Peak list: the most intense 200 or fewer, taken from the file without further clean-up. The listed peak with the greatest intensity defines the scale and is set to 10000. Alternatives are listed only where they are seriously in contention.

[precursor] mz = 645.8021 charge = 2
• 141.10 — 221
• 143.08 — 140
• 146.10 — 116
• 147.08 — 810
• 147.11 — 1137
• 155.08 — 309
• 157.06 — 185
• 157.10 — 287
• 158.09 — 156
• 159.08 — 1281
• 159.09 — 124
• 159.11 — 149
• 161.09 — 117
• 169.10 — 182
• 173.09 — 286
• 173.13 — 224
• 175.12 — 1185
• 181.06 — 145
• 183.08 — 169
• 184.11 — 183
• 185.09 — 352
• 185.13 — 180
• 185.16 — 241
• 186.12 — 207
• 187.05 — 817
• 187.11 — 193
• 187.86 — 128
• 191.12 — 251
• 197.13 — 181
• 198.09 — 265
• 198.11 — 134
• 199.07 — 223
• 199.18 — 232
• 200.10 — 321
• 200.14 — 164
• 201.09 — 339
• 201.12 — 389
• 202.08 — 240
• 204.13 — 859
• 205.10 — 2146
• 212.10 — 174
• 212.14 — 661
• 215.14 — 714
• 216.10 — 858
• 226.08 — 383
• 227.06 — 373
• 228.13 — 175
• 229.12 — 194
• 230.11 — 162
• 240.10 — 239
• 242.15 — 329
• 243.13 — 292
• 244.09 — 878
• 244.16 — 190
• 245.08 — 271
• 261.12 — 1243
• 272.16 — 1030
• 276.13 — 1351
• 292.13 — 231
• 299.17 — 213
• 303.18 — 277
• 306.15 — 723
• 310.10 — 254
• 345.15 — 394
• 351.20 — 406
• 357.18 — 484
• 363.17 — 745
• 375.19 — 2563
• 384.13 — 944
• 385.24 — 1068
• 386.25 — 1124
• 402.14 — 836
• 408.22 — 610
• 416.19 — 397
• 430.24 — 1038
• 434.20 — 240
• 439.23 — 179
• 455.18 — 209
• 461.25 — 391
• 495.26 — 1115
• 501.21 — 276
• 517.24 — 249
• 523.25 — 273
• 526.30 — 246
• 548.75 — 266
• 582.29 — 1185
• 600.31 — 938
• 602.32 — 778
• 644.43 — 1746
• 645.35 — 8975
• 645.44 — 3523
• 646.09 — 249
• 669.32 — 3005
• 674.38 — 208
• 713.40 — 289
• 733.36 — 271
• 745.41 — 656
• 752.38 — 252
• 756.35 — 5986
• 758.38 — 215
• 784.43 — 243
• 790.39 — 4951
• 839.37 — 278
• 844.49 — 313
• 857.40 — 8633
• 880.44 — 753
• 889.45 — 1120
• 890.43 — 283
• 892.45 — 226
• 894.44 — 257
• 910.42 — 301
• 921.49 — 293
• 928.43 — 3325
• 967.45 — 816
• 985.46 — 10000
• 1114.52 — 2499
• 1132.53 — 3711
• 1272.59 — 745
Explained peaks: 147.11: y1, 155.08: internal AT-18, 159.08: b2, 173.09: internal AT, 186.12: y2-18, 187.11: y2-17, 204.13: y2, 205.10: internal FG, 212.10: internal GAT-18, 230.11: internal GAT, 276.13: internal AFG, 292.13: internal SGF, 306.15: b3, 345.15: b4-18, 351.20: y3, 363.17: b4, 408.22: y4, 416.19: b5-18, 434.20: b5, 495.26: y5, 517.24: b6-18, 582.29: y6, 669.32: y7, 756.35: y8, 857.40: y9, 910.42: y10-18, 928.43: y10, 967.45: y11-18, 985.46: y11, 1114.52: y12-18, 1132.53: y12
ID: SAFGATSSSSGFGK
Confidence in the match: almost certain
Elemental formula: C55H83N15O21 | Monoisotopic mass: 1289.5888 Da | Precursor error: +0.7 ppm | Share of listed intensity explained: 49% | Bond coverage: 12 of 13 | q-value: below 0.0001 | Protein's organism: Homo sapiens | Residues whose order the peaks leave open: S1-A2

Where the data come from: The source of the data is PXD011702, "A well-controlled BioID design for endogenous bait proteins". Species of origin: Homo sapiens. Experimental condition: strain: HCT116; material: cells; treatment: doxorubicin and biotin; dose: doxorubicin 1 µM; biotin 50 µM; time: 24 h; medium: McCoy's 5A with dialyzed FBS; extract: streptavidin enrichment of biotinylated proteins. The digest was prepared with trypsin. The instrument used was Q Exactive. Note that fragments of known charge are reported as if singly charged.